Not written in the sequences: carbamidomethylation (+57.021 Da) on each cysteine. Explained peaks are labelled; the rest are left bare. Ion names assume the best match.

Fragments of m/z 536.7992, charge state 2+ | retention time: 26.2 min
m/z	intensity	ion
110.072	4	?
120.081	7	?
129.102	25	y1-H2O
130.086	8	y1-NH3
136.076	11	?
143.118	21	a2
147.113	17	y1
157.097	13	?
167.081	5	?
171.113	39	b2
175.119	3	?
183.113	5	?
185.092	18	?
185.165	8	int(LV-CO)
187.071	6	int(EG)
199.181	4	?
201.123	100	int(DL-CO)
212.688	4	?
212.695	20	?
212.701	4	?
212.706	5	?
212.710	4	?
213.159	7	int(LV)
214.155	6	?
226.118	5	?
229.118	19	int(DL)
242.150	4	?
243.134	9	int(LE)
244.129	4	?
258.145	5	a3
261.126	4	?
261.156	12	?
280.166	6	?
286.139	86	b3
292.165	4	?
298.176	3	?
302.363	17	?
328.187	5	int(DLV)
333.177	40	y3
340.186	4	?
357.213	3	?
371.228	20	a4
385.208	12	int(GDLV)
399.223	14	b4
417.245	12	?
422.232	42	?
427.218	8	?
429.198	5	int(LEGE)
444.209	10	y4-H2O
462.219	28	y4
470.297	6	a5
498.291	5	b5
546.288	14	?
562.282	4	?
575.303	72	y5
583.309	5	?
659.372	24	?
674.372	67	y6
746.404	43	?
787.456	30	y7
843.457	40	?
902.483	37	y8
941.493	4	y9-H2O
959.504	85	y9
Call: LGDLVLEGEK (confidence 99%)
PTMs: none; Molecular formula: C47H81N11O17; Calculated mass: 1071.5812 Da; Share of listed intensity explained: 68%; Bond coverage: 8 of 9; Protein: Energy-dependent translational throttle protein EttA (ettA, A0A378K2R6); Residues: 321-330; Organism: Legionella pneumophila; Order not shown by the fragments: G8-E9

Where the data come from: The analysed material came from Legionella pneumophila. Digestion enzyme: trypsin. MS/MS on Q Exactive, fragmentation by HCD.